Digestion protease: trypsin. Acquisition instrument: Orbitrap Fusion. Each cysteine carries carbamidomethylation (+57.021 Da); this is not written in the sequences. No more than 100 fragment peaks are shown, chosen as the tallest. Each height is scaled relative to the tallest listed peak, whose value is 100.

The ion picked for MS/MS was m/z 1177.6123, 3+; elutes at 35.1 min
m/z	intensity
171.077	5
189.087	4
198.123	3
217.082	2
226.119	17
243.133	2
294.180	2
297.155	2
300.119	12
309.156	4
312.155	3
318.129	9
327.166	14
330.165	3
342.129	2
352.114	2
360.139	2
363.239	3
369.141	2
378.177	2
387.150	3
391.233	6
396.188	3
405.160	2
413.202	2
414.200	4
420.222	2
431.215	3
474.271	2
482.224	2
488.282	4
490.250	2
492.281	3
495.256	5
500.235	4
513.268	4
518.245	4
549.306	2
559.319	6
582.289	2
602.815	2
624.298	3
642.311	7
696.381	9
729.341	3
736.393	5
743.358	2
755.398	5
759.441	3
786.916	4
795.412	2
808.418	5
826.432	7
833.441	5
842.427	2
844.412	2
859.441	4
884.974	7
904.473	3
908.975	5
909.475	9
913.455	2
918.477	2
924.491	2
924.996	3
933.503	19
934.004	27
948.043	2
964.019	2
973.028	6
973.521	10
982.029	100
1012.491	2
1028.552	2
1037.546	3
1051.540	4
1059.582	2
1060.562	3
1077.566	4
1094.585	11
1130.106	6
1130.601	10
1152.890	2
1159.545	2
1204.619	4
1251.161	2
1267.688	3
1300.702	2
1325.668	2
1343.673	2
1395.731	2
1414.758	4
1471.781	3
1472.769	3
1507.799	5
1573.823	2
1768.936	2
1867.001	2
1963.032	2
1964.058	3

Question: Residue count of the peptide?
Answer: The peptide is 35 residues long.

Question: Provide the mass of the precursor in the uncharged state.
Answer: 3529.815 Da, obtained as 3 × (m/z − 1.00728).

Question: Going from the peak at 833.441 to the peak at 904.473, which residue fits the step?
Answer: Peak-to-peak difference 71.032; matches alanine (A), residue mass 71.037.

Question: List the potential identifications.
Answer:
1. TSELSPQTSVELAPQPPPVTGPIGSGVAHHANQVK [99%]

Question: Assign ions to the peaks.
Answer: y4 488.282; y5 559.319; y6 696.381; y7 833.441; y8 904.473; y10 1060.562; y12 1204.619; y12^2 602.815; y14 1414.758; y15 1471.781; y15^2 736.393; y16^2 786.916; y18 1768.936; y18^2 884.974; y19^2 933.503; y20 1963.032; y20^2 982.029; y22^2 1094.585; y23^2 1130.106; y25^2 1251.161; y26^2 1300.702; b2 189.087; b3 318.129; b4 431.215; b5 518.245; b7 743.358; b8 844.412; b11 1159.545; b13 1343.673; y19-H2O^2 924.491; y19-NH3^2 924.996; y20-H2O^2 973.028; y20-NH3^2 973.521; y21-NH3^2 1037.546; b2-H2O 171.077; b3-H2O 300.119; b4-H2O 413.202; b5-H2O 500.235; b10-H2O 1012.491; b13-H2O 1325.668; a5 490.250; int(PQ-CO) 198.123; int(SE) 217.082; int(PQ) 226.119; int(EL) 243.133; int(PPV) 294.180; int(APQ) 297.155; int(PQT-H2O) 309.156; int(SEL-H2O) 312.155; int(PQT) 327.166; int(SEL) 330.165; int(PPPV) 391.233; int(SPQT) 414.200; int(PQPP) 420.222; int(PPPVT) 492.281; int(PQTSV) 513.268; int(PPPVTG) 549.306; int(PQTSVE) 642.311; y19^2 isotope 934.004; y23^2 isotope 1130.601

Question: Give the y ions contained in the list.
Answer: y4, y5, y6, y7, y8, y10, y12, y14, y15, y16, y18, y19, y20, y22, y23, y25 and y26.

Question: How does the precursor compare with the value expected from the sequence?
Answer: From the calculated m/z, 1177.6128, an error of -0.4 ppm follows.

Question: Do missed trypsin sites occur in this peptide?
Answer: None present.

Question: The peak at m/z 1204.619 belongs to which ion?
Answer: m/z 1204.619 is identified as y12, representing the last 12 residues (GSGVAHHANQVK), charge 1+.